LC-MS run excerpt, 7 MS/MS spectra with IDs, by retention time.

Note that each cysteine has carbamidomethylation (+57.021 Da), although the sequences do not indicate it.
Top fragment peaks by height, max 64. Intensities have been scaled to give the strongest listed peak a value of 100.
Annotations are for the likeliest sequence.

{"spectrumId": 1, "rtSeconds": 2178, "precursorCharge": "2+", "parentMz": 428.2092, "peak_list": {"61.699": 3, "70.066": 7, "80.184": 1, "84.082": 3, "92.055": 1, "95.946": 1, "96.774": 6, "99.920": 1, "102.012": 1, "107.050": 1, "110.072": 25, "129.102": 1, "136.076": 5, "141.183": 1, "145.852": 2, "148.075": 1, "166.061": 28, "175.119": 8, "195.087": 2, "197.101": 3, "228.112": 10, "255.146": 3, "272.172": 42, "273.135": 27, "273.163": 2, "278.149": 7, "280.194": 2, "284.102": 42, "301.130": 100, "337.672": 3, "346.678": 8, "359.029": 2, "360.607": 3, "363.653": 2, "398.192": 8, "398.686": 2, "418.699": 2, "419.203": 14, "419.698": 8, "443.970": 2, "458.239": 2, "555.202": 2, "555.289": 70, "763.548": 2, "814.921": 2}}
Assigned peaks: y1 (175.119); y2 (272.172); y4 (458.239); y5 (555.289); y5(2+) (278.149); y6(2+) (346.678); b2 (301.130); y2-17 (255.146); y6-18(2+) (337.672); a2 (273.135); precursor-18(2+) (419.203); precursor-17(2+) (419.698); P immonium (70.066); H immonium (110.072); Y immonium (136.076)
Sequence: YHPGEPR
Confidence: secure, 99%
Other candidates: none
Protein's organism: Escherichia coli; Order taken from the database: G4-E5

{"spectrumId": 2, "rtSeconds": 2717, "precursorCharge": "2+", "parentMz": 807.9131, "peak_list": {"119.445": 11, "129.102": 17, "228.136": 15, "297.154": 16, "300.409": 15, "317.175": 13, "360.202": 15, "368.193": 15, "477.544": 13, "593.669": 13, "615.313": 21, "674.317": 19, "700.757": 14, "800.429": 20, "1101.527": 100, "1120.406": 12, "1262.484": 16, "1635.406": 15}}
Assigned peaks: y3 (360.202); y8 (800.429); y11 (1101.527); y12(2+) (615.313); b2 (228.136); b3-18 (297.154); b4-18 (368.193)
Sequence: INSAKDDAAGQAIANR
Confidence: probable, 90%
Other candidates: none
Protein's organism: Escherichia coli; Order taken from the database: I1-N2, S3-A4, D6-A8, A9-I13, A14-R16

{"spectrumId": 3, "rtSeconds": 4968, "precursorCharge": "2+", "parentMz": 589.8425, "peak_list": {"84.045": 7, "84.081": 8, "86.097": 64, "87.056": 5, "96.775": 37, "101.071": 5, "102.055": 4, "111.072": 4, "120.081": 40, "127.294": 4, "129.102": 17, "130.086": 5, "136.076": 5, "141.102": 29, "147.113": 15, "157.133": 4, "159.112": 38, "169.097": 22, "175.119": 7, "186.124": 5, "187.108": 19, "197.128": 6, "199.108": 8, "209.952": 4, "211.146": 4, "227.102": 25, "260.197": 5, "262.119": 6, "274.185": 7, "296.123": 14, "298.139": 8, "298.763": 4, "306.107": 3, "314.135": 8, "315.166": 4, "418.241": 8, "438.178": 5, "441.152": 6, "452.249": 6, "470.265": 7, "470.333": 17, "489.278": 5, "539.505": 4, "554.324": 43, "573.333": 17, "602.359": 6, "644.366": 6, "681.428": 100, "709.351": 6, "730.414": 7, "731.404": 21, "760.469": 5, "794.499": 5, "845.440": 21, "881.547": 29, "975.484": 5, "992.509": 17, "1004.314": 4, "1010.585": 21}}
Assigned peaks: y1 (147.113); y2 (260.197); y4 (470.333); y6 (681.428); y8 (881.547); y9 (1010.585); y10(2+) (554.324); b2 (169.097); b3 (298.139); b7 (709.351); y1-18 (129.102); y1-17 (130.086); a2 (141.102); int(PE-28) (199.108); int(LP) (211.146); int(PE) (227.102); int(PES-18) (296.123); int(PES) (314.135); E-18 immonium (84.045); K-17 immonium (84.081); L/I immonium (86.097); N immonium (87.056); E immonium (102.055)
Sequence: APESLPNPLLK
Confidence: secure, 99%
Other candidates: none
Protein's organism: Escherichia coli; Order taken from the database: S4-L5, P6-N7, P8-L9

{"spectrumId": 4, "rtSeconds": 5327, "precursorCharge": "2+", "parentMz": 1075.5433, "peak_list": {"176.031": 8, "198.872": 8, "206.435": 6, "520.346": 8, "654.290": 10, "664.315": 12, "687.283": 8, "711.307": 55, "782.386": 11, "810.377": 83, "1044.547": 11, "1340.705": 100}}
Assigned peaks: y6 (664.315); y10 (1044.547); y13 (1340.705); b5 (654.290); b6 (711.307); b7 (810.377); a7 (782.386)
Sequence: [Gln->pyro-Glu]-QIYEHGVPQAPLAVTGETEK
Confidence: probable, 90%
Other candidates: none
Protein's organism: Escherichia coli; Order taken from the database: Q1-H5, P8-A10, P11-V14, T15-K20

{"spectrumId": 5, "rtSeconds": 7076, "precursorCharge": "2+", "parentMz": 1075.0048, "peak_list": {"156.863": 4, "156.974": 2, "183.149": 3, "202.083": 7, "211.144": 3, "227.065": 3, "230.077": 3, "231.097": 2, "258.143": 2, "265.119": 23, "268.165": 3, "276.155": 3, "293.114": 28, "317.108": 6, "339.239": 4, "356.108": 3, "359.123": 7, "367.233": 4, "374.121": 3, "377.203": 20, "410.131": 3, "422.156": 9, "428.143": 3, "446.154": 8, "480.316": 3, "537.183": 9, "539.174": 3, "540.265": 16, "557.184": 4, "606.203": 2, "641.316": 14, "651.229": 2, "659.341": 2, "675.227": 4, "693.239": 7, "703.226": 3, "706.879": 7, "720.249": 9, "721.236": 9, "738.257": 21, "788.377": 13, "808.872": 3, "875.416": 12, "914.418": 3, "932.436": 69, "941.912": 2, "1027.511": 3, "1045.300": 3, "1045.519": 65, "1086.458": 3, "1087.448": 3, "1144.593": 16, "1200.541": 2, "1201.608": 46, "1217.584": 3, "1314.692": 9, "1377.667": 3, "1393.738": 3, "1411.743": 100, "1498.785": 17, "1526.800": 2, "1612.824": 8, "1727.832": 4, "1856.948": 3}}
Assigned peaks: y2 (276.155); y3 (377.203); y4 (540.265); y5 (641.316); y6 (788.377); y7 (875.416); y8 (932.436); y9 (1045.519); y10 (1144.593); y11 (1201.608); y12 (1314.692); y13 (1411.743); y14 (1498.785); y15 (1612.824); y16 (1727.832); b2 (293.114); b3 (422.156); b4 (537.183); b5 (651.229); b6 (738.257); b11 (1217.584); y2-18 (258.143); y8-18 (914.418); y9-18 (1027.511); y13-18 (1393.738); b6-18 (720.249); b6-17 (721.236); b10-17 (1087.448); b11-17 (1200.541); a2 (265.119); int(PL-28) (183.149); int(NS) (202.083); int(PL) (211.144); int(DN) (230.077); int(TE) (231.097); int(PLG) (268.165); int(DNS) (317.108); int(EED-18) (356.108); int(EDN) (359.123); int(PLGV) (367.233); int(EED) (374.121); int(EDNS) (446.154); int(PLGVI) (480.316)
Sequence: YEEDNSPLGVIGSFTYTEK
Confidence: secure, 99%
Other candidates: none
Protein's organism: Escherichia coli; Order taken from the database: Y1-E2, E18-K19

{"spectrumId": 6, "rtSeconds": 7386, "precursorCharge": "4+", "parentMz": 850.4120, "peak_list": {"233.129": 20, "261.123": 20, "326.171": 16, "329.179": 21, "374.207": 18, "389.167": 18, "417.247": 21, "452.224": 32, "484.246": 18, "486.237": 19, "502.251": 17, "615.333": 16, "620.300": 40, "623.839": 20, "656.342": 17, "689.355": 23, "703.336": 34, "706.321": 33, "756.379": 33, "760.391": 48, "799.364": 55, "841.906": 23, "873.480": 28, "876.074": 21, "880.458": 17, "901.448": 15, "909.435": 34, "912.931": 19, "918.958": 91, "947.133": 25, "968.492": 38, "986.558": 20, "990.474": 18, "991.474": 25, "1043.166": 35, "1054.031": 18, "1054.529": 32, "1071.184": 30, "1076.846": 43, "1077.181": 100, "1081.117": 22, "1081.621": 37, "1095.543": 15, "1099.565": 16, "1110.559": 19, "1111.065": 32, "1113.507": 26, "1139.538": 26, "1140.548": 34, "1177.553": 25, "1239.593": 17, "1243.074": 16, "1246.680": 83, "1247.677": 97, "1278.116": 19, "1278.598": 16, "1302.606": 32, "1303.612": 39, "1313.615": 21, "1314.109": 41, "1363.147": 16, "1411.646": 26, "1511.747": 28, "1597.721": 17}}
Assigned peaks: y3 (417.247); y6 (703.336); y9 (1095.543); y11 (1239.593); y11(2+) (620.300); y13 (1411.646); y13(2+) (706.321); y14 (1597.721); y14(2+) (799.364); y16(2+) (912.931); y24(2+) (1313.615); y24(3+) (876.074); y25(2+) (1363.147); y27(3+) (990.474); y29(3+) (1043.166); y30(3+) (1076.846); b4 (329.179); b7-18 (656.342); y30(3+) iso1 (1077.181); y24(2+) iso1 (1314.109)
Sequence: AVTGTMLVAAMKEDGVNIWGDGSTYKGNDIER
Confidence: probable, 90%
Other candidates: none
Protein's organism: Escherichia coli; Order taken from the database: A1-V2, M6-L7, A9-V16, N17-I18, G20-D21, G22-S23, T24-K26, G27-D29, I30-R32
Further peaks fit a co-eluting peptide: SSVDILVPDLPESVADATVATWHK (3+), giving b4 (389.167); b5 (502.251); b6 (615.333); y14 (1511.747)

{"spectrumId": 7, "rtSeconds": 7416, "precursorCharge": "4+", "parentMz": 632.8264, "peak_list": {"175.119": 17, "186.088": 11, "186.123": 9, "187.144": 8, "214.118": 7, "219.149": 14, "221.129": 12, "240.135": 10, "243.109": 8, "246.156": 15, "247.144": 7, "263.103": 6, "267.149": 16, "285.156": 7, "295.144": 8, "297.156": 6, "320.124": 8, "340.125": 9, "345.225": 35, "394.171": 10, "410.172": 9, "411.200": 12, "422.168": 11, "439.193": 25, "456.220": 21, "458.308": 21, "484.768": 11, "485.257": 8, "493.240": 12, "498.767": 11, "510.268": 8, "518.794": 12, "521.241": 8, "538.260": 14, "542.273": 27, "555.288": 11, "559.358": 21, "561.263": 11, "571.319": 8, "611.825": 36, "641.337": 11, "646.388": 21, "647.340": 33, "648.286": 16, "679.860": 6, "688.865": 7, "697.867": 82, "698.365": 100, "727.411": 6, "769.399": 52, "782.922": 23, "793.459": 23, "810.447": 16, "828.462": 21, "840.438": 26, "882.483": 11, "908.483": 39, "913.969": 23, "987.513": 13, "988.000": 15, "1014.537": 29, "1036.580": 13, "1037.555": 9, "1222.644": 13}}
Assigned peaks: y1 (175.119); y2 (246.156); y3 (345.225); y4 (458.308); y5 (559.358); y6 (646.388); y7 (793.459); y8 (908.483); y9 (1036.580); y9(2+) (518.794); y11 (1222.644); y11(2+) (611.825); y12(2+) (647.340); y13(2+) (697.867); y15(2+) (782.922); y16(2+) (840.438); y17(2+) (913.969); b3 (243.109); b5 (456.220); b6 (555.288); y13-18(2+) (688.865); b4-17 (340.125); b5-17 (439.193); b6-17 (538.260); int(NA) (186.088); int(NV-28) (186.123); int(NV) (214.118); int(VF-28) (219.149); int(VF) (247.144); int(FD) (263.103); int(FF-28) (267.149); int(ANV) (285.156); int(FF) (295.144); int(FDG) (320.124); int(FFD) (410.172); y13(2+) iso1 (698.365)
Sequence: GNANVVFFDGITAGEKDFSTLVAR
Confidence: secure, 99%
Other candidates: none
Order taken from the database: G1-A3, N4-V5, G10-I11, G14-E15

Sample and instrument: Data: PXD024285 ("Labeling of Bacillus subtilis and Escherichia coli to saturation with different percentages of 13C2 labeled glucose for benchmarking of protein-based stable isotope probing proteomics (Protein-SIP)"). The study's record names Escherichia coli and Bacillus subtilis subsp. subtilis 6051-HGW. Sample conditions: strain: K12; material: cells; medium: M9 minimal medium with glucose; treatment: glucose-2-13C labeling; dose: 0% 13C2 glucose (natural abundance). Protease for the digest: trypsin. How were the spectra acquired? On Q Exactive Plus, using HCD.